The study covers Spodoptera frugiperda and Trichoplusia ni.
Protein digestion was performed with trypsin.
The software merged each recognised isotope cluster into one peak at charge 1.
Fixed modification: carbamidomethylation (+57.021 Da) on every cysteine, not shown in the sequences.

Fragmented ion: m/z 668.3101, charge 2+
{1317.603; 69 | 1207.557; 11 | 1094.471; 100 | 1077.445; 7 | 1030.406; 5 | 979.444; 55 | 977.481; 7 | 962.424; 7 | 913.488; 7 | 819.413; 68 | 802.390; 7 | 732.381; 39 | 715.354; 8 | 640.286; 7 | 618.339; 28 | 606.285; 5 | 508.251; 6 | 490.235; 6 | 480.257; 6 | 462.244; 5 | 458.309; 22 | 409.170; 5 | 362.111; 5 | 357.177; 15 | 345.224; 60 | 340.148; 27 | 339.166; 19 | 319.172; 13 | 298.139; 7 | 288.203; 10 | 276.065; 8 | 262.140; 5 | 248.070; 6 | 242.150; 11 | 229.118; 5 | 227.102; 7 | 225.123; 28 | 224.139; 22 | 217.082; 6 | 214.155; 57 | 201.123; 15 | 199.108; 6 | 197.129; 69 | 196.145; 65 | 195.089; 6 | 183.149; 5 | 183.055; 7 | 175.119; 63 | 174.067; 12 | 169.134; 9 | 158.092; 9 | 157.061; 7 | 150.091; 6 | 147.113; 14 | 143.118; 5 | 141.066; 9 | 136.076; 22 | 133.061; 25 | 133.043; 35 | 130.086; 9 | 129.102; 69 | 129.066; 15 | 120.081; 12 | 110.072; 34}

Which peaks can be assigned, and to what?
y9: 1094.471
y7: 819.413
y1: 175.119
y3: 345.224
a2: 214.155
y8: 979.444
y6: 732.381
C(cam) immonium: 133.043
y5: 618.339
b2-NH3: 225.123
b3-NH3: 340.148
b2-H2O: 224.139
y4: 458.309
b3-H2O: 339.166
b3: 357.177
int(LD-CO): 201.123
b2: 242.150
y10: 1207.557
y2: 288.203
y1-NH3: 158.092
y6-NH3: 715.354
int(DC): 276.065
y9-NH3: 1077.445
y8-NH3: 962.424
y7-NH3: 802.390
int(CS): 248.070
int(LD): 229.118
int(CSN): 362.111
b9-H2O: 1030.406

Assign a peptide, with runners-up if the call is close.
* QLDCSNCLGIR - 99%

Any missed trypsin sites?
The peptide contains none.